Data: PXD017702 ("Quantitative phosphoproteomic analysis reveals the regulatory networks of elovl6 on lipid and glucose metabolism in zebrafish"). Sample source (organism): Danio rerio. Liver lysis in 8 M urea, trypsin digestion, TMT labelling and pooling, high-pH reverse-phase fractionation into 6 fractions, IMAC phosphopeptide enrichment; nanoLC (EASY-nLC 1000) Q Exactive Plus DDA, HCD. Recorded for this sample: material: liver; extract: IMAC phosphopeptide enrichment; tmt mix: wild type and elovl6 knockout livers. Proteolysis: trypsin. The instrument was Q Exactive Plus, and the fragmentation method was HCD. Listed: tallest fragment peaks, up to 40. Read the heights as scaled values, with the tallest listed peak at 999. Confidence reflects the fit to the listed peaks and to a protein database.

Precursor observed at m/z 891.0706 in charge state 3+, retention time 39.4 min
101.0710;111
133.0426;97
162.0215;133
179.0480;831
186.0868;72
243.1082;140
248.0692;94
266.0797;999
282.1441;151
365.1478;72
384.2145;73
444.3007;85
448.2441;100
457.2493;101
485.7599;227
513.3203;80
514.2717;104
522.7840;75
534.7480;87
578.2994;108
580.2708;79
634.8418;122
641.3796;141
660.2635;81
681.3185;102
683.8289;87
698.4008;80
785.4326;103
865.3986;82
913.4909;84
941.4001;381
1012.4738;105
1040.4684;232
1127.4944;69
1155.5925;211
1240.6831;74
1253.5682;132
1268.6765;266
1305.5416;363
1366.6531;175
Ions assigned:
| m/z | ion |
|---|---|
| 179.0480 | y1 +C(cam) |
| 266.0797 | y2 +S |
| 365.1478 | y3 +V |
| 1305.5416 | y12 |
| 444.3007 | b2 +(tmt)-TL |
| 1253.5682 | b10 |
| 1366.6531 | b11 +L |
| 248.0692 | y2-H2O |
| 513.3203 | b3-H3PO4 |
| 641.3796 | b4-H3PO4 |
| 698.4008 | b5-H3PO4 |
| 785.4326 | b6-H3PO4 |
| 865.3986 | b6-H2O |
| 913.4909 | b7-H3PO4 |
| 1155.5925 | b10-H3PO4 |
| 1268.6765 | b11-H3PO4 |
| 186.0868 | int(QG) |
| 243.1082 | int(QGG) |
| 282.1441 | int(PPS) |
| 580.2708 | int(PPSPSN) |
| 660.2635 | int(PSNTME) |
| 101.0710 | imm Q |
| 133.0426 | imm C(cam) |
Best match: (tmt)-TLS(ph)QGSQGGQLPPSPSNTMEVSC(cam)
Reliability: 0.90
Next best: (tmt)-TLSQGS(ph)QGGQLPPSPSNTMEVSC(cam), 0.10
PTMs: a TMT 6/10/11-plex tag on the N-terminus, phosphorylation on S3 and carbamidomethylation on C23
Elemental formula: C103[13C]4H177N29[15N]O43PS2
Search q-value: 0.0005
Protein: Protein NDRG2 (ndrg2, Q5PR98)
Position in protein: 346-368
Organism: Danio rerio